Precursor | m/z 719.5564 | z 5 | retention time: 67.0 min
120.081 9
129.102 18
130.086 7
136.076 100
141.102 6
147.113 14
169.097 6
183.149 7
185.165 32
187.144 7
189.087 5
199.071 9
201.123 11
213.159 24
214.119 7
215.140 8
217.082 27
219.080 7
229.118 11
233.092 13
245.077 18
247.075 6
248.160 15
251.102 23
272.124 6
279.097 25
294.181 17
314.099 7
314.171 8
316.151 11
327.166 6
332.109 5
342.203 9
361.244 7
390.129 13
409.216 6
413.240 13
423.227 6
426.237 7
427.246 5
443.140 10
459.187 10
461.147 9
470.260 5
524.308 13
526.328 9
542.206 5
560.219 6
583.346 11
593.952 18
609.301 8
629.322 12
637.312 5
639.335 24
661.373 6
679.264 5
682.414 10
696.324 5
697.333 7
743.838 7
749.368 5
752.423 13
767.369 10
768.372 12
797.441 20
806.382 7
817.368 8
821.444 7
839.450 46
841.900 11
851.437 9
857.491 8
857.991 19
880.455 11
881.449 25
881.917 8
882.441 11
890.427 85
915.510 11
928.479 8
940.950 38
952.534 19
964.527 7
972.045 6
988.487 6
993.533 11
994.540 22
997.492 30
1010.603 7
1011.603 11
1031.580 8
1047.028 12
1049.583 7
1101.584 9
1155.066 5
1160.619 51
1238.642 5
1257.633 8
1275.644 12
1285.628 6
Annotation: 147.11 (y1), 294.18 (y2), 423.23 (y3), 609.30 (y4), 851.44 (y6), 964.53 (y7), 1101.58 (y8), 1238.64 (y9), 806.38 (y12++), 841.90 (y13++), 890.43 (y14++), 593.95 (y14+++), 940.95 (y15++), 997.49 (y16++), 1047.03 (y17++), 1155.07 (y19++), 213.16 (b2), 342.20 (b3), 413.24 (b4), 526.33 (b5), 583.35 (b6), 682.41 (b7), 797.44 (b8), 928.48 (b9), 1285.63 (b12), 129.10 (y1-H2O), 130.09 (y1-NH3), 881.92 (y14-NH3++), 988.49 (y16-H2O++), 185.17 (a2), 1257.63 (a12), 272.12 (internal GVD), 314.10 (internal DES-H2O), 314.17 (internal LEA), 316.15 (internal SEV), 332.11 (internal DES), 542.21 (internal PADEE), 679.26 (internal PADEEH), 120.08 (immonium F)
ID: VLEALGVDMIDESEVLTPADEEHHINKWEFK
Conf.: almost certain, 99%
Molecular formula: C160H245N39O53S; Monoisotopic mass: 3592.7396 Da; Matched intensity: 39%

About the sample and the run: Experimental condition: organism: Metallosphaera javensis; material: whole cells; treatment: none (host monoculture). The digestion used trypsin. Spectra were acquired by HCD fragmentation; the instrument was Orbitrap Exploris 480.